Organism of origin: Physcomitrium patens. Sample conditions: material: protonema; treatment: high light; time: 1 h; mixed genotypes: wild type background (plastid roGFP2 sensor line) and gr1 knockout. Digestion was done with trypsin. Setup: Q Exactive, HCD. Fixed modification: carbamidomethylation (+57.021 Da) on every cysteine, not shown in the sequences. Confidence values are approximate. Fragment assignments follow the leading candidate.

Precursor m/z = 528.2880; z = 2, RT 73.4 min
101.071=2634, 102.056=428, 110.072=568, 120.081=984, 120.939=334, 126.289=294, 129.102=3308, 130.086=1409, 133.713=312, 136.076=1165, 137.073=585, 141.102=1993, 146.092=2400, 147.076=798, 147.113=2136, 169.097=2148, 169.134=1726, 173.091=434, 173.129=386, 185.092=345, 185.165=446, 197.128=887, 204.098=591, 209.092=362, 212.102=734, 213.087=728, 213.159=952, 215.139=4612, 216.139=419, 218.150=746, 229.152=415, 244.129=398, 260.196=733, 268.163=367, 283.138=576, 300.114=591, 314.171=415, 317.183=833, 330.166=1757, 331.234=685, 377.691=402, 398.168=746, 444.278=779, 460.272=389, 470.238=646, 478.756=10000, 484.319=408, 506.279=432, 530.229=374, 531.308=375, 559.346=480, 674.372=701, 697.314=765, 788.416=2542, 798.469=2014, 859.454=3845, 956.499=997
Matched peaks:
imm(E): 102.056
y1-H2O: 129.102
y1-NH3: 130.086
int(PA-CO): 141.102
y1: 147.113
int(PA): 169.097
a2: 169.134
b2: 197.128
y2: 260.196
b3: 268.163
int(PAN): 283.138
int(EAL): 314.171
y3: 331.234
int(PAND): 398.168
y4: 460.272
y9-NH3++: 470.238
y9++: 478.756
y5: 559.346
y6: 674.372
y7: 788.416
y8: 859.454
y9: 956.499
Sequence: VPANDVEALK - secure
Molecular formula: C46H78N12O16
Bond coverage: 9 of 9
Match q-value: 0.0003
Protein's organism: Physcomitrium patens